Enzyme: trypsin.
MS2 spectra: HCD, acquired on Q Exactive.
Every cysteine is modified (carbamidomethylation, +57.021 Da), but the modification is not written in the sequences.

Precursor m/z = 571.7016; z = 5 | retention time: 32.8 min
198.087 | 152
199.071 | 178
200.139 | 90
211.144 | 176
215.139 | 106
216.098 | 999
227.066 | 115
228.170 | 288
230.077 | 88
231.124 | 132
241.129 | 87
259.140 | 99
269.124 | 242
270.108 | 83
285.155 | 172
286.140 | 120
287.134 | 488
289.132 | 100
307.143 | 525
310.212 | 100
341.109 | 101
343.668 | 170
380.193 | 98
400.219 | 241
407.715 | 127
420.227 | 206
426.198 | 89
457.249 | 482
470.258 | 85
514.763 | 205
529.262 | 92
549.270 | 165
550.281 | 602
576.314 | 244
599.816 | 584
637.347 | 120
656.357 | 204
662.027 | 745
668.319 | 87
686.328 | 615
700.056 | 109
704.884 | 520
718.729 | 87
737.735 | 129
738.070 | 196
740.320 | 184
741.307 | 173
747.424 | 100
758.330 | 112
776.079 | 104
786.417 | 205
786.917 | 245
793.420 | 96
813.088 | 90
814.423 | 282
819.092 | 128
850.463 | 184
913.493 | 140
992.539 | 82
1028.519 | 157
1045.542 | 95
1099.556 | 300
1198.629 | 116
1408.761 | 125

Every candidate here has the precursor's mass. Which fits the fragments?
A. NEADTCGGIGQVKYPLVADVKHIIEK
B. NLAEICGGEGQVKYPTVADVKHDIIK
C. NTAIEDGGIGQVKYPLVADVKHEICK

(C)

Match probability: 0.99
Assignments: b2-H2O 198.087 | b2-NH3 199.071 | PL internal 211.144 | b2 216.098 | VK internal 228.170 | DGG internal 230.077 | a3 259.140 | b3-H2O 269.124 | b3-NH3 270.108 | GQV internal 285.155 | VAD internal 286.140 | b3 287.134 | y2-H2O 289.132 | y2 307.143 | PLV internal 310.212 | y5++ 343.668 | HEI internal 380.193 | b4 400.219 | y6++ 407.715 | y3 420.227 | y7++ 457.249 | y12+++ 470.258 | y8++ 514.763 | b5 529.262 | y4 549.270 | y9++ 550.281 | y10++ 599.816 | y11++ 656.357 | y17+++ 662.027 | y5-H2O 668.319 | y5 686.328 | y12++ 704.884 | y19+++ 718.729 | y20+++ 737.735 | y20+++ 13C 738.070 | b8-H2O 740.320 | b8-NH3 741.307 | b8 758.330 | y21+++ 776.079 | y13++ 786.417 | y13++ 13C 786.917 | y6 814.423 | y22+++ 819.092 | y14++ 850.463 | y7 913.493 | y17++ 992.539 | y8 1028.519 | y9 1099.556 | y10 1198.629 | y12 1408.761